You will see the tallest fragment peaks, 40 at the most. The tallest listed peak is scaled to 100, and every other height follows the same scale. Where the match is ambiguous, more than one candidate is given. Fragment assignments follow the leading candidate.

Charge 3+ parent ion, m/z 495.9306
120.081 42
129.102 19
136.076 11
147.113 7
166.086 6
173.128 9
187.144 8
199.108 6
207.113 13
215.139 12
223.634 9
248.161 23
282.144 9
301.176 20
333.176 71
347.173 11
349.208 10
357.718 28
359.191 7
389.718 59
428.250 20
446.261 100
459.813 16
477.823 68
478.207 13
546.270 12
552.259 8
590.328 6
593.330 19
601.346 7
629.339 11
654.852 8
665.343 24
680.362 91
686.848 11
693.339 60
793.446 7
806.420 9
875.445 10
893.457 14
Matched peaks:
446.261: y4
680.362: y6
693.339: b5
120.081: imm. F
665.343: a5
248.161: y2
428.250: y4-H2O
593.330: y5
129.102: y1-H2O
893.457: b7
215.139: a2
546.270: b4
686.848: y11++
347.173: b5++
629.339: b5-CH4SO
875.445: b7-H2O
349.208: y3
806.420: b6
223.634: y4++
654.852: y11-CH4SO++
793.446: y7
147.113: y1
199.108: internal PT
Peptide candidates:
1. LERM(ox)FLSFPTTK: 0.99
Formula: C68H108N16O19S
Mass error: +0.2 ppm
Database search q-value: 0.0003
Neutral mass: 1484.770 Da
Order not shown by the fragments: E2-M4

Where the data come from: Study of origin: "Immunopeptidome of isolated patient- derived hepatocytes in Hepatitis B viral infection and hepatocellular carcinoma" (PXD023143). The material is from Homo sapiens. Sample conditions: extract: HLA-I bound peptides (immunoprecipitation). Proteolytic digestion was not part of the sample preparation. The peptide ions were fragmented by HCD; the mass spectrometer was Orbitrap Fusion Lumos.